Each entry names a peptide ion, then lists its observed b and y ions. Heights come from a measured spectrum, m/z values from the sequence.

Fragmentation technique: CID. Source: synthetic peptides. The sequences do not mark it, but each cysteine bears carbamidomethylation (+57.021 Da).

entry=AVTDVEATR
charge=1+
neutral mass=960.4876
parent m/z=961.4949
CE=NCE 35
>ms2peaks
picco 347.204: 18 "y3",
picco 387.187: 4 "b4",
picco 476.246: 3 "y4",
picco 486.256: 3 "b5",
picco 575.315: 100 "y5",
picco 615.298: 4 "b6",
picco 686.336: 3 "b7",
picco 690.342: 5 "y6",
picco 787.383: 2 "b8",
picco 791.389: 2 "y7",
picco 890.458: 1 "y8"
//

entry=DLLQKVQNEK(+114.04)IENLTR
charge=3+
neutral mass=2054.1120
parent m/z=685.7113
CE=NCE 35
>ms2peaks
picco 229.118: 25 "b2",
picco 276.167: 13 "y2",
picco 342.202: 19 "b3",
picco 373.214: 2 "y6++",
picco 389.251: 11 "y3",
picco 470.261: 11 "b4",
picco 494.283: 20 "y7++",
picco 503.294: 39 "y4",
picco 534.788: 2 "b9++",
picco 558.804: 9 "y8++",
picco 598.356: 24 "b5",
picco 615.826: 28 "y9++",
picco 632.336: 100 "y5",
picco 655.857: 21 "b10++",
picco 679.855: 2 "y10++",
picco 697.424: 21 "b6",
picco 712.399: 9 "b11++",
picco 729.389: 20 "y11++",
picco 745.420: 96 "y6",
picco 776.920: 9 "b12++",
picco 793.436: 65 "y12++",
picco 825.483: 33 "b7",
picco 833.942: 5 "b13++",
picco 857.466: 51 "y13++",
picco 890.484: 4 "b14++",
picco 914.008: 64 "y14++",
picco 939.526: 12 "b8",
picco 941.007: 9 "b15++",
picco 970.550: 5 "y15++",
picco 987.558: 20 "y7",
picco 1068.568: 14 "b9",
picco 1116.601: 4 "y8",
picco 1230.644: 5 "y9",
picco 1358.702: 1 "y10"
//

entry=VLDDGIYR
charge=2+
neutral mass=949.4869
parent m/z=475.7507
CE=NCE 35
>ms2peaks
picco 175.119: 1 "y1",
picco 213.160: 27 "b2",
picco 328.187: 7 "b3",
picco 338.182: 8 "y2",
picco 369.674: 2 "y6++",
picco 426.217: 3 "y7++",
picco 443.214: 7 "b4",
picco 451.266: 2 "y3",
picco 500.235: 1 "b5",
picco 508.288: 8 "y4",
picco 613.319: 4 "b6",
picco 623.315: 10 "y5",
picco 738.342: 100 "y6",
picco 851.426: 7 "y7"
//

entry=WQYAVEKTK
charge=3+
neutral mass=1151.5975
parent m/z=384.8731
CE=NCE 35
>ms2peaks
picco 302.687: 9 "y5++",
picco 315.145: 14 "b2",
picco 338.205: 5 "y6++",
picco 376.255: 9 "y3",
picco 419.737: 100 "y7++",
picco 483.766: 32 "y8++",
picco 503.753: 18 "b8++",
picco 505.298: 27 "y4",
picco 549.246: 9 "b4",
picco 604.366: 9 "y5"
//

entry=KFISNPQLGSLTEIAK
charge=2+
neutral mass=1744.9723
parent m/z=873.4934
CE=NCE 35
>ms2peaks
picco 276.171: 1 "b2",
picco 331.234: 5 "y3",
picco 389.255: 5 "b3",
picco 460.277: 4 "y4",
picco 476.287: 4 "b4",
picco 561.324: 5 "y5",
picco 578.832: 6 "y11++",
picco 590.330: 12 "b5",
picco 635.854: 3 "y12++",
picco 643.859: 3 "b12++",
picco 674.408: 6 "y6",
picco 679.370: 3 "y13++",
picco 687.382: 11 "b6",
picco 708.380: 6 "b13++",
picco 735.912: 4 "y14++",
picco 761.440: 7 "y7",
picco 764.922: 4 "b14++",
picco 800.441: 12 "b15++",
picco 809.446: 18 "y15++",
picco 815.441: 9 "b7",
picco 818.462: 34 "y8",
picco 928.525: 15 "b8",
picco 931.546: 11 "y9",
picco 985.547: 4 "b9",
picco 1059.604: 6 "y10",
picco 1072.579: 5 "b10",
picco 1156.657: 100 "y11",
picco 1185.663: 6 "b11",
picco 1270.700: 15 "y12",
picco 1286.710: 5 "b12",
picco 1357.732: 26 "y13",
picco 1415.753: 9 "b13",
picco 1470.816: 11 "y14",
picco 1528.837: 8 "b14",
picco 1599.874: 6 "b15",
picco 1617.885: 6 "y15"
//

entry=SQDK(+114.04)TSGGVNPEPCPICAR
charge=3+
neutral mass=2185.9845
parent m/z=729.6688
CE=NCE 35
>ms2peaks
picco 216.098: 1 "b2",
picco 246.156: 1 "y2",
picco 260.139: 1 "y4++",
picco 308.665: 2 "y5++",
picco 331.125: 2 "b3",
picco 381.175: 1 "b6++",
picco 388.681: 1 "y6++",
picco 406.187: 5 "y3",
picco 437.207: 60 "y7++",
picco 438.196: 5 "b8++",
picco 487.731: 4 "b9++",
picco 501.728: 3 "y8++",
picco 519.271: 4 "y4",
picco 544.752: 10 "b10++",
picco 550.255: 45 "y9++",
picco 573.263: 7 "b4",
picco 593.278: 2 "b11++",
picco 607.276: 32 "y10++",
picco 616.324: 32 "y5",
picco 656.810: 7 "y11++",
picco 657.800: 63 "b12++",
picco 674.310: 6 "b5",
picco 685.321: 12 "y12++",
picco 706.326: 6 "b13++",
picco 713.832: 15 "y13++",
picco 757.348: 4 "y14++",
picco 761.342: 2 "b6",
picco 776.354: 4 "y6",
picco 786.341: 6 "b14++",
picco 807.872: 5 "y15++",
picco 818.364: 4 "b7",
picco 834.868: 1 "b15++",
picco 873.407: 100 "y7",
picco 875.385: 13 "b8",
picco 891.410: 3 "b16++",
picco 928.941: 4 "y16++",
picco 971.425: 13 "b17++",
picco 974.454: 17 "b9",
picco 986.454: 12 "y17++",
picco 1002.450: 3 "y8",
picco 1006.944: 2 "b18++",
picco 1088.497: 23 "b10",
picco 1099.502: 13 "y9",
picco 1185.549: 3 "b11",
picco 1213.545: 2 "y10",
picco 1312.614: 1 "y11",
picco 1314.592: 13 "b12"
//

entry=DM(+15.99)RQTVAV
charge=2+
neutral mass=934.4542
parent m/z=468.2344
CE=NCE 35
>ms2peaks
picco 189.123: 27 "y2",
picco 263.070: 4 "b2",
picco 288.192: 3 "y3",
picco 324.642: 2 "b5++",
picco 374.176: 19 "b6++",
picco 389.239: 2 "y4",
picco 409.695: 100 "b7++",
picco 410.721: 31 "y7++",
picco 419.171: 6 "b3",
picco 517.298: 2 "y5",
picco 547.229: 3 "b4",
picco 648.277: 8 "b5",
picco 673.399: 3 "y6",
picco 747.345: 68 "b6",
picco 818.383: 13 "b7",
picco 820.435: 2 "y7"
//

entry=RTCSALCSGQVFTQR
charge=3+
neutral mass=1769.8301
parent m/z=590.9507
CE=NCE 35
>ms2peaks
picco 175.119: 3 "y1",
picco 258.156: 1 "b2",
picco 276.150: 3 "y4++",
picco 303.178: 6 "y2",
picco 325.685: 3 "y5++",
picco 345.174: 6 "b6++",
picco 389.714: 4 "y6++",
picco 404.225: 26 "y3",
picco 418.187: 7 "b3",
picco 425.189: 12 "b7++",
picco 461.741: 11 "y8++",
picco 468.705: 19 "b8++",
picco 497.216: 17 "b9++",
picco 505.219: 7 "b4",
picco 541.756: 14 "y9++",
picco 551.294: 82 "y4",
picco 561.245: 47 "b10++",
picco 576.256: 12 "b5",
picco 598.298: 3 "y10++",
picco 610.779: 100 "b11++",
picco 633.817: 1 "y11++",
picco 650.362: 26 "y5",
picco 684.313: 53 "b12++",
picco 689.340: 15 "b6",
picco 734.837: 12 "b13++",
picco 778.421: 10 "y6",
picco 798.867: 14 "b14++",
picco 807.872: 3 "y14++",
picco 835.442: 11 "y7",
picco 849.371: 10 "b7",
picco 922.474: 10 "y8",
picco 936.403: 6 "b8",
picco 993.424: 4 "b9",
picco 1121.483: 3 "b10"
//

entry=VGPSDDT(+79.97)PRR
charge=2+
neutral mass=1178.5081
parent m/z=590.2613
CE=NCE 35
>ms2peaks
picco 175.119: 4 "y1",
picco 254.150: 2 "b3",
picco 331.220: 1 "y2",
picco 341.182: 3 "b4",
picco 362.661: 1 "y5++",
picco 420.174: 3 "y6++",
picco 428.273: 70 "y3",
picco 456.209: 23 "b5",
picco 463.690: 49 "y7++",
picco 503.206: 11 "b9++",
picco 512.216: 100 "y8++",
picco 540.727: 74 "y9++",
picco 571.236: 51 "b6",
picco 609.287: 30 "y4",
picco 724.314: 21 "y5",
picco 752.250: 4 "b7",
picco 839.341: 3 "y6",
picco 926.373: 3 "y7",
picco 1005.404: 5 "b9",
picco 1023.426: 1 "y8"
//

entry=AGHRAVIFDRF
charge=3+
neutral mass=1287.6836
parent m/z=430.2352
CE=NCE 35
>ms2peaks
picco 129.066: 1 "b2",
picco 166.086: 3 "y1",
picco 211.617: 3 "b4++",
picco 219.111: 5 "y3++",
picco 247.135: 17 "b5++",
picco 266.125: 2 "b3",
picco 292.645: 15 "y4++",
picco 296.669: 97 "b6++",
picco 322.187: 12 "y2",
picco 349.187: 19 "y5++",
picco 353.211: 60 "b7++",
picco 398.721: 3 "y6++",
picco 422.226: 4 "b4",
picco 437.214: 21 "y3",
picco 484.259: 4 "b9++",
picco 493.263: 9 "b5",
picco 512.290: 22 "y8++",
picco 562.310: 5 "b10++",
picco 580.820: 20 "y9++",
picco 584.283: 100 "y4",
picco 592.331: 43 "b6",
picco 609.331: 12 "y10++",
picco 697.367: 44 "y5",
picco 705.415: 11 "b7",
picco 796.435: 2 "y6"
//

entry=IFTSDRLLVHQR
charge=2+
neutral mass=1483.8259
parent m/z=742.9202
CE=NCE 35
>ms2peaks
picco 261.160: 2 "b2",
picco 303.178: 3 "y2",
picco 362.207: 2 "b3",
picco 417.229: 2 "b7++",
picco 440.236: 13 "y3",
picco 461.291: 100 "y7++",
picco 518.804: 3 "y8++",
picco 523.306: 1 "b9++",
picco 539.305: 13 "y4",
picco 562.320: 3 "y9++",
picco 564.266: 3 "b5",
picco 591.835: 7 "b10++",
picco 612.844: 7 "y10++",
picco 652.389: 15 "y5",
picco 655.864: 13 "b11++",
picco 686.378: 7 "y11++",
picco 720.367: 23 "b6",
picco 765.473: 18 "y6",
picco 833.452: 4 "b7",
picco 921.574: 2 "y7",
picco 946.536: 10 "b8",
picco 1045.604: 23 "b9",
picco 1182.663: 15 "b10",
picco 1310.722: 18 "b11"
//